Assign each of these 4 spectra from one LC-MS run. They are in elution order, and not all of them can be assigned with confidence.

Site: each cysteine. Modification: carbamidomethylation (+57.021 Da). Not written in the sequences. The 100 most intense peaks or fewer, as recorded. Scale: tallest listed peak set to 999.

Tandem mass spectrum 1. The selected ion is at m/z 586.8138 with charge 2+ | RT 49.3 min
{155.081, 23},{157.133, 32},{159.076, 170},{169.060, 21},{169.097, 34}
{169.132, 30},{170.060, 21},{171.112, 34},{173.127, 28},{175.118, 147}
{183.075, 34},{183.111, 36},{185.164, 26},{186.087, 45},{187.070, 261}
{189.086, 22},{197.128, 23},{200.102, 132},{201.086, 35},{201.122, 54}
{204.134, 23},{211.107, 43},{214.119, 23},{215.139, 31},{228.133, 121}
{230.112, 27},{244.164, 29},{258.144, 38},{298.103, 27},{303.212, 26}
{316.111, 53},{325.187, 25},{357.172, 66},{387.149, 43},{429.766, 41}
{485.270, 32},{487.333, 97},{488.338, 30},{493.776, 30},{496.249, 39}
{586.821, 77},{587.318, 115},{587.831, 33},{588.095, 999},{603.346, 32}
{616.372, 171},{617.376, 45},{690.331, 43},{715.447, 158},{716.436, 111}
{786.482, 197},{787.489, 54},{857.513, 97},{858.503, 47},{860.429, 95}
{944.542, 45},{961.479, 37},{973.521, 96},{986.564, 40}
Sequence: no reliable match
Measured neutral mass: 1171.613 Da

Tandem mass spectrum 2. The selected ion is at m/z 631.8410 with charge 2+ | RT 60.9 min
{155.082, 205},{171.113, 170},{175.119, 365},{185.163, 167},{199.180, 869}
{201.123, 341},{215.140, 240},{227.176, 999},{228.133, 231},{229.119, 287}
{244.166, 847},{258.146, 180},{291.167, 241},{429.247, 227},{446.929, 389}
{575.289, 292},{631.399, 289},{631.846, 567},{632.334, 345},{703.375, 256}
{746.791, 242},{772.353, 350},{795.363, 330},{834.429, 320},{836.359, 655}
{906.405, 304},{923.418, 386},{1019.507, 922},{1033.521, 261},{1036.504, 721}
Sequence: LLIQTQDANPK plus a sodium ion in place of a proton (+21.982 Da), site not determined (confidence 90%)
Measured neutral mass: 1261.667 Da
Assigned peaks: a2 199.180 | b2 227.176 | y2 244.166 | y4 429.247 | y10²⁺ 575.289 | y7 795.363 | b7 834.429 | y8-NH3 906.405 | y8 923.418 | b9 1019.507 | y9 1036.504

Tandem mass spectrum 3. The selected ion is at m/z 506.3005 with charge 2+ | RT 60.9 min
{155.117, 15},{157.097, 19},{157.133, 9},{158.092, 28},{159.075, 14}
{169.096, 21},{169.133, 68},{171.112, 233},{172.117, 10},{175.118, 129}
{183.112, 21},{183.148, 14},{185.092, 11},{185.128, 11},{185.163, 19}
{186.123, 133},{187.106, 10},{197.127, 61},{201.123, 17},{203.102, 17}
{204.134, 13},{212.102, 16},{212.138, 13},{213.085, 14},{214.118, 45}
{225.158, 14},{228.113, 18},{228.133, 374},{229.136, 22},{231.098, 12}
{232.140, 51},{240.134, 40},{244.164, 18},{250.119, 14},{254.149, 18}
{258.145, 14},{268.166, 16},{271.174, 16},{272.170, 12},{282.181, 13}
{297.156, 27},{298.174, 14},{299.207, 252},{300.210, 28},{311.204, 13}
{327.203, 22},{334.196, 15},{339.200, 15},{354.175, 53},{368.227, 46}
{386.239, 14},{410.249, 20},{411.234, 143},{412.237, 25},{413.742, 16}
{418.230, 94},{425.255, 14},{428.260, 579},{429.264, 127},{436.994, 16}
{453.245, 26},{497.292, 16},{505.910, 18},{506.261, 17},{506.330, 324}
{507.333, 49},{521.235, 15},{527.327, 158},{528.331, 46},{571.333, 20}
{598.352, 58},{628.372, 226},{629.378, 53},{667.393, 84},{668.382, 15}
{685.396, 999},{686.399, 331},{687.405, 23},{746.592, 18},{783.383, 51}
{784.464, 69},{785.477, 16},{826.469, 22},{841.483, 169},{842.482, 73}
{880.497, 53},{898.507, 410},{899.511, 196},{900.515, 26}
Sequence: IGGVGTVPVGR (confidence 75%)
Measured neutral mass: 1010.586 Da
Assigned peaks: int. GV 157.097 | y1-NH3 158.092 | int. GT 159.075 | int. VP-CO 169.133 | b2 171.112 | b2 M+1 172.117 | y1 175.118 | int. TV-H2O 183.112 | int. VP 197.127 | int. TV 201.123 | int. GGV 214.118 | b3 228.133 | b3 M+1 229.136 | y2 232.140 | int. VGT-H2O 240.134 | int. PVG 254.149 | int. VGT 258.145 | int. TVP 298.174 | a4 299.207 | a4 M+1 300.210 | b4 327.203 | y7-H2O²⁺ 334.196 | y4-H2O 410.249 | y4-NH3 411.234 | y4-NH3 M+1 412.237 | y4 428.260 | y4 M+1 429.264 | precursor-H2O²⁺ 497.292 | y5 527.327 | y5 M+1 528.331 | y6 628.372 | y6 M+1 629.378 | y7 685.396 | y7 M+1 686.399 | y7 M+2 687.405 | y8 784.464 | y9 841.483 | y9 M+1 842.482 | y10-H2O 880.497 | y10 898.507 | y10 M+1 899.511 | y10 M+2 900.515

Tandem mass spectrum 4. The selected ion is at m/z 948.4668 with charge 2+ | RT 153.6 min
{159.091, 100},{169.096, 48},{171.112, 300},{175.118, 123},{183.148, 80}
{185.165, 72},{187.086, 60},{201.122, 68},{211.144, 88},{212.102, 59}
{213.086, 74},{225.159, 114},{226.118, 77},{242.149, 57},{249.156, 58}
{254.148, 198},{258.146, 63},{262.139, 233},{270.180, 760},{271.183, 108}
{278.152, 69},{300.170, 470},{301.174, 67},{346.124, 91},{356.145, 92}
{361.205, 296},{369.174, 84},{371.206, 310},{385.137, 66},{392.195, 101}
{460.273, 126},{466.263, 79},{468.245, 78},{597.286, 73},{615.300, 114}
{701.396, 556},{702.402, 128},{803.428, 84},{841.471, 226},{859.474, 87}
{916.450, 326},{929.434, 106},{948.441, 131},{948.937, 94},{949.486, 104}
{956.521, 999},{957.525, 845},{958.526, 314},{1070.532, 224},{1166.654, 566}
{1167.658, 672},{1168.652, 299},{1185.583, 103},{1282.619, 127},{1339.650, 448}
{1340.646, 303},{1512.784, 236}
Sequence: IWAWGPDNN[+0.9840]GPNIVVDK (confidence 90%); else IWAWGPDN[+0.9840]NGPNIVVDK (confidence 5%)
The peaks do not settle the modification site.
Formula: C87H126N22O26; Mass error: -1.2 ppm; Matched intensity: 44%; Measured neutral mass: 1894.919 Da
Assigned peaks, assuming the first: imm W 159.091 | y2 262.139 | b2 300.170 | b2 M+1 301.174 | y3 361.205 | b3 371.206 | y4 460.273 | y8 841.471 | y9 956.521 | y9 M+1 957.525 | y9 M+2 958.526 | y10 1070.532 | y11 1185.583 | y12 1282.619 | y13 1339.650 | y13 M+1 1340.646

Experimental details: Shipboard incubation experiments with natural coastal Antarctic phytoplankton communities tested whether zinc, iron and vitamin B12 limit growth. Seawater was amended with iron, zinc, B12, combinations, or the iron chelator desferrioxamine B, and the biomass was analysed by metaproteomics to detect zinc and iron stress proteins. Experimental condition: organism: marine phytoplankton community (marine metagenome); material: seawater particulate biomass on GFF filter; setting: coastal Antarctic surface ocean, shipboard incubation. Digest: trypsin. What were the spectra measured on? Orbitrap Fusion.